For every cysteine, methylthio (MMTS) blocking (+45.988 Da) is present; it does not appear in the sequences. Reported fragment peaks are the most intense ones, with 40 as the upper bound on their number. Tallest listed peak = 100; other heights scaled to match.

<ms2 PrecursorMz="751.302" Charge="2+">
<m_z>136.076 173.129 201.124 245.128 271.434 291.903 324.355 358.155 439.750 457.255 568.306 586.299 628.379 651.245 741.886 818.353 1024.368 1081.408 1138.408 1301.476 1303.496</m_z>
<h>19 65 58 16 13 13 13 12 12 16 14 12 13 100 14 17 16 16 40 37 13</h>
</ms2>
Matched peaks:
* 651.245 = y12^2+
* 173.129 = a2
* 201.124 = b2
* 1138.408 = y11
* 1301.476 = y12
* 136.076 = Y immonium
* 818.353 = y7
* 1024.368 = y9
* 1081.408 = y10
* 358.155 = y3
Matches: {"TVYGGGCSEMLMAH": 0.90}
Modified residues: only the fixed ones
Share of listed intensity explained: 72%
Cleavages seen: 6 of 13
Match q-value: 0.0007
Organism: Homo sapiens
Observed mass: 1500.589 Da
Termini: one end was not made by the enzyme
Order taken from the database: T1-V2, G6-C7, S8-L11, M12-H14

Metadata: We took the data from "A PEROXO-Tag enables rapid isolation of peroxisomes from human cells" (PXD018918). This one is from Homo sapiens. The study introduces a peroxisome-targeted 3XHA epitope tag (PEROXO-Tag) and an anti-HA immunoprecipitation workflow for rapid isolation of peroxisomes from HEK293T cells, characterised by proteomics. Sample details: strain: HEK293T; material: whole-cell lysate; extract: none (whole-cell digest); pool: Control-PEROXO and HA-PEROXO cells combined, high pH fractionated. The proteins had been digested by trypsin. Analysis was carried out on Q Exactive HF-X.